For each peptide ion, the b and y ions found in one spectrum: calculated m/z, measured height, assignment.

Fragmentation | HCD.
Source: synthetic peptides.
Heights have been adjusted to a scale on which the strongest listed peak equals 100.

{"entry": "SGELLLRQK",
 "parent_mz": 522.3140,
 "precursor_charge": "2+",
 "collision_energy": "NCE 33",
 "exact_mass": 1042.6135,
 "peaks": [[145.061,36,"b2"],[147.113,28,"y1"],[274.103,100,"b3"],[275.171,8,"y2"],[329.224,6,"y5^2"],[385.766,27,"y6^2"],[387.187,38,"b4"],[431.272,36,"y3"],[450.287,20,"y7^2"],[478.798,23,"y8^2"],[500.271,12,"b5"],[544.357,86,"y4"],[657.441,93,"y5"],[769.457,14,"b7"],[770.525,54,"y6"],[897.515,10,"b8"],[899.567,10,"y7"],[956.589,4,"y8"]]}

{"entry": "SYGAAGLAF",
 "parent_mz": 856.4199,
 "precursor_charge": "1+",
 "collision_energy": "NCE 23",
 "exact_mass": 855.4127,
 "peaks": [[237.123,5,"y2"],[308.124,2,"b3"],[350.207,2,"y3"],[379.161,6,"b4"],[407.229,7,"y4"],[450.198,21,"b5"],[478.266,19,"y5"],[507.220,20,"b6"],[549.303,4,"y6"],[606.325,19,"y7"],[620.304,100,"b7"],[691.341,94,"b8"],[769.388,1,"y8"]]}

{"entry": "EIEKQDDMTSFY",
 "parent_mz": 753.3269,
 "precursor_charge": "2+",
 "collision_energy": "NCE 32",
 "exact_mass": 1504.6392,
 "peaks": [[182.081,70,"y1"],[243.134,19,"b2"],[329.150,100,"y2"],[372.177,11,"b3"],[416.182,4,"y3"],[429.696,6,"b7^2"],[495.216,2,"b8^2"],[500.271,6,"b4"],[517.229,2,"y4"],[545.740,3,"b9^2"],[589.256,2,"b10^2"],[628.330,10,"b5"],[743.357,11,"b6"],[858.384,45,"b7"],[989.424,14,"b8"],[1090.472,4,"b9"],[1134.477,3,"y9"],[1177.504,9,"b10"],[1263.520,3,"y10"]]}

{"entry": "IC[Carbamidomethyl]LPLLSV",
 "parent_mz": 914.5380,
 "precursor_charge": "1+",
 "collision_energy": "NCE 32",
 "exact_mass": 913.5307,
 "peaks": [[205.118,12,"y2"],[274.122,93,"b2"],[318.202,21,"y3"],[387.206,44,"b3"],[431.286,4,"y4"],[484.259,48,"b4"],[528.339,100,"y5"],[597.343,46,"b5"],[641.423,14,"y6"],[710.427,8,"b6"],[797.459,2,"b7"]]}

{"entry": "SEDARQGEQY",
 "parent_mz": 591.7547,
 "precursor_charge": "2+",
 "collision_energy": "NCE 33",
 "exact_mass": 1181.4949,
 "peaks": [[182.081,41,"y1"],[217.082,51,"b2"],[310.140,14,"y2"],[332.109,10,"b3"],[437.188,12,"b8^2"],[559.247,21,"b5"],[744.327,16,"b7"],[780.363,18,"y6"],[851.401,19,"y7"],[873.370,100,"b8"],[966.428,57,"y8"],[1001.428,40,"b9"]]}

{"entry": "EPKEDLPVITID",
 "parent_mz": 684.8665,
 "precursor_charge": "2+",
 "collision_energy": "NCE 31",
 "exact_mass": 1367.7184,
 "peaks": [[134.045,2,"y1"],[227.103,4,"b2"],[247.129,100,"y2"],[348.177,34,"y3"],[355.198,3,"b3"],[405.206,39,"b7^2"],[454.740,22,"b8^2"],[461.261,12,"y4"],[484.240,2,"b4"],[511.282,20,"b9^2"],[561.806,19,"b10^2"],[599.267,4,"b5"],[657.382,11,"y6"],[712.351,36,"b6"],[809.404,3,"b7"],[908.472,69,"b8"],[1021.556,34,"b9"],[1122.604,29,"b10"]]}

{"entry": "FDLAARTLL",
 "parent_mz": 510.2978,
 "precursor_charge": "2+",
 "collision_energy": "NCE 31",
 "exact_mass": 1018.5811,
 "peaks": [[132.102,13,"y1"],[245.186,5,"y2"],[263.103,53,"b2"],[376.187,10,"b3"],[502.335,8,"y4"],[573.372,64,"y5"],[644.409,100,"y6"],[757.493,86,"y7"],[775.410,13,"b7"],[872.520,62,"y8"],[888.494,7,"b8"]]}

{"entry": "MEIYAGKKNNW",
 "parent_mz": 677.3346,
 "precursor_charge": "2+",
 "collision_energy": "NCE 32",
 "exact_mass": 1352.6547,
 "peaks": [[205.097,3,"y1"],[261.090,100,"b2"],[319.140,4,"y2"],[373.701,1,"y6^2"],[374.174,30,"b3"],[409.219,4,"y7^2"],[433.183,2,"y3"],[490.751,14,"y8^2"],[537.238,3,"b4"],[547.293,18,"y9^2"],[561.278,10,"y4"],[575.290,3,"b10^2"],[611.814,6,"y10^2"],[689.373,5,"y5"],[746.394,25,"y6"],[817.432,37,"y7"],[921.486,2,"b8"],[980.495,39,"y8"],[1035.529,2,"b9"],[1093.579,11,"y9"],[1149.572,2,"b10"],[1222.621,4,"y10"]]}

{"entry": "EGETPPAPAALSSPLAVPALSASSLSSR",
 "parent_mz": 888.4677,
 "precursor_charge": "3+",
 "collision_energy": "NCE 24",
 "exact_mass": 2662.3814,
 "peaks": [[175.119,2,"y1"],[262.151,1,"y2"],[316.114,2,"b3"],[417.162,9,"b4"],[538.291,52,"y11^2"],[587.825,7,"y12^2"],[636.331,6,"y6"],[682.304,17,"b7"],[707.368,6,"y7"],[728.412,7,"y15^2"],[794.400,11,"y8"],[850.394,6,"b9"],[907.505,11,"y19^2"],[921.431,5,"b10"],[1034.515,5,"b11"],[1075.574,100,"y11"],[1121.547,3,"b12"],[1124.121,10,"y24^2"],[1174.643,8,"y12"],[1208.579,10,"b13"],[1245.680,3,"y13"],[1489.753,7,"b16"],[1588.822,17,"b17"]]}

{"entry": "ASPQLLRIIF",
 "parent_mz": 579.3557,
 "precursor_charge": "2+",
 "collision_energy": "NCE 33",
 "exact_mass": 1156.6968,
 "peaks": [[159.076,10,"b2"],[166.086,16,"y1"],[279.170,7,"y2"],[383.732,11,"b7^2"],[384.188,2,"b4"],[440.274,3,"b8^2"],[497.272,3,"b5"],[500.321,100,"y8^2"],[548.355,19,"y4"],[661.440,40,"y5"],[766.457,19,"b7"],[774.524,95,"y6"],[879.541,22,"b8"],[902.582,51,"y7"],[992.625,6,"b9"],[999.635,32,"y8"]]}

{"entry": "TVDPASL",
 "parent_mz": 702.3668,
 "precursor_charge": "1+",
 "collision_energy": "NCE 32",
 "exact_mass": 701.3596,
 "peaks": [[201.123,15,"b2"],[219.134,18,"y2"],[290.171,7,"y3"],[316.150,31,"b3"],[387.224,100,"y4"],[413.203,10,"b4"],[484.240,21,"b5"],[502.251,26,"y5"],[571.272,12,"b6"]]}

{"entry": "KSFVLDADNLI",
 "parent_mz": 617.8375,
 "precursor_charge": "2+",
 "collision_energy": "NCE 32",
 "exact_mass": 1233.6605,
 "peaks": [[132.102,32,"y1"],[245.186,16,"y2"],[363.203,5,"b3"],[462.271,21,"b4"],[552.290,7,"b10^2"],[575.355,23,"b5"],[690.382,25,"b6"],[761.419,16,"b7"],[876.446,40,"b8"],[990.489,100,"b9"],[1103.573,16,"b10"]]}

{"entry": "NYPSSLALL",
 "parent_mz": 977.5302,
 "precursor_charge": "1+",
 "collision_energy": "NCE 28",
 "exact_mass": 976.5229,
 "peaks": [[245.186,4,"y2"],[278.114,19,"b2"],[316.223,1,"y3"],[375.166,13,"b3"],[429.307,2,"y4"],[516.339,2,"y5"],[549.230,6,"b5"],[662.314,24,"b6"],[700.424,100,"y7"],[733.352,54,"b7"],[846.436,36,"b8"],[863.487,8,"y8"]]}

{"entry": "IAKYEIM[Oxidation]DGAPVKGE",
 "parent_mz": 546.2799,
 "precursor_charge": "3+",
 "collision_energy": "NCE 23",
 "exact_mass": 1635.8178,
 "peaks": [[148.060,1,"y1"],[185.128,11,"b2"],[205.082,3,"y2"],[265.153,48,"y5^2"],[300.671,3,"y6^2"],[313.223,2,"b3"],[333.177,9,"y3"],[359.710,2,"b6^2"],[432.245,2,"y4"],[433.228,14,"b7^2"],[460.213,13,"y9^2"],[476.287,1,"b4"],[490.742,12,"b8^2"],[516.755,4,"y10^2"],[519.252,29,"b9^2"],[529.298,100,"y5"],[554.771,20,"b10^2"],[600.335,8,"y6"],[605.329,5,"b5"],[657.357,10,"y7"],[662.808,2,"y12^2"],[718.413,8,"b6"],[726.856,19,"y13^2"],[762.374,20,"y14^2"],[772.384,16,"y8"],[865.449,2,"b7"],[919.419,1,"y9"],[980.476,1,"b8"],[1037.497,3,"b9"],[1108.534,6,"b10"]]}